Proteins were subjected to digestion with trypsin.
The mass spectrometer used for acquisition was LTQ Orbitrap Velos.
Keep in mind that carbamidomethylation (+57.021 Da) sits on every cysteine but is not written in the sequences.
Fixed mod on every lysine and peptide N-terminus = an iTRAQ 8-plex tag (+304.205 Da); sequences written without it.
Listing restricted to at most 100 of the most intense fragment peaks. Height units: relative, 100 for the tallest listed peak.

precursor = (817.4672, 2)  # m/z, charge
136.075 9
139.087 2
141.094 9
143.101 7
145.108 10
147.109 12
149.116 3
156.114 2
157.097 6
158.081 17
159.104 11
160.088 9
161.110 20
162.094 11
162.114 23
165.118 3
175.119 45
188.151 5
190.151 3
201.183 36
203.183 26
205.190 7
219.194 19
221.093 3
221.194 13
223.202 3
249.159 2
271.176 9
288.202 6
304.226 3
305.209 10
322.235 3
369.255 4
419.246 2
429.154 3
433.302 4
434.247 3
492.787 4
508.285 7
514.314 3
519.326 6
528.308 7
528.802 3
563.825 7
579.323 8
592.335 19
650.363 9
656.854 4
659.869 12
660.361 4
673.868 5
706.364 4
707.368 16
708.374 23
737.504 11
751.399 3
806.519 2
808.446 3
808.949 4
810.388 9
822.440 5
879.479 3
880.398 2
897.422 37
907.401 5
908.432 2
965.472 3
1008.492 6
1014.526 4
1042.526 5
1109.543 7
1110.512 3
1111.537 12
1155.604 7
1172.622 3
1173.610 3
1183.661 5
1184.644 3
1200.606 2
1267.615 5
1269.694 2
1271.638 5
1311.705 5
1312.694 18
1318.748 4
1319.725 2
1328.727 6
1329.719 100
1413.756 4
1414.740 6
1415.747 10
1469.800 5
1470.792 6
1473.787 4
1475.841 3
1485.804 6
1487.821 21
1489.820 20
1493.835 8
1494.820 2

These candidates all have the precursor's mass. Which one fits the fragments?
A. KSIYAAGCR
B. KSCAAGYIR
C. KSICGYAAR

Choice B, KSCAAGYIR.

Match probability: 99%
Ions assigned:
136.08  imm. Y
175.12  y1
271.18  y2-NH3
288.20  y2
305.21  cleaved tag
508.29  y4
528.31  b4++
563.83  b5++
579.32  y5
592.34  b6++
650.36  y6
673.87  b7++
737.50  b1
808.95  p-NH3++
810.39  y7
880.40  y8-NH3
897.42  y8
1183.66  b6
1328.73  b7-H2O